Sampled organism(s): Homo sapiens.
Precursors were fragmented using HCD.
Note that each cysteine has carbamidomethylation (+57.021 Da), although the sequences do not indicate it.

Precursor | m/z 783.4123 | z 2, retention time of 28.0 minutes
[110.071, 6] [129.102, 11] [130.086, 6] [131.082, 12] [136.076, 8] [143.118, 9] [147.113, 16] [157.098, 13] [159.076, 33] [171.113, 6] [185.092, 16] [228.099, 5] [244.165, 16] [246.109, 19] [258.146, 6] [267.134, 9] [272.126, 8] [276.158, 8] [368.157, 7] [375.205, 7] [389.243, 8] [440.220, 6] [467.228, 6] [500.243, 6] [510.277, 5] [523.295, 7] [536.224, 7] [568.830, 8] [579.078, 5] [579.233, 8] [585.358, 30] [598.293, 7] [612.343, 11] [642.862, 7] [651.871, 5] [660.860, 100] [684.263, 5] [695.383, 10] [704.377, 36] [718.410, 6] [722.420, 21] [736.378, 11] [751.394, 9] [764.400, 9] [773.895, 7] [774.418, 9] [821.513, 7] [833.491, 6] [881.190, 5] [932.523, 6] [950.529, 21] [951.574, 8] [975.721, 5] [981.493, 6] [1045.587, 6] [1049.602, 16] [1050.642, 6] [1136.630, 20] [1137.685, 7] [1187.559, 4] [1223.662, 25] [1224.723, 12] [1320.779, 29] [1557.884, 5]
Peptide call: SASPSSVEVHPVLEK (confidence 0.99)
Mods: none; Error: +0.2 ppm; Explained intensity: 59%; Bonds covered: 11 of 14; Species: Homo sapiens
Annotated peaks: y1 = 147.113; y2 = 276.158; y3 = 389.243; y5 = 585.358; y6 = 722.420; y8 = 950.529; y9 = 1049.602; y10 = 1136.630; y11 = 1223.662; y11++ = 612.343; y12++ = 660.860; y13++ = 704.377; b2 = 159.076; b3 = 246.109; y1-H2O = 129.102; y1-NH3 = 130.086; y2-H2O = 258.146; y8-H2O = 932.523; b3-H2O = 228.099; a2 = 131.082; internal SP-CO = 157.098; internal SP = 185.092; internal SPS = 272.126; imm H = 110.071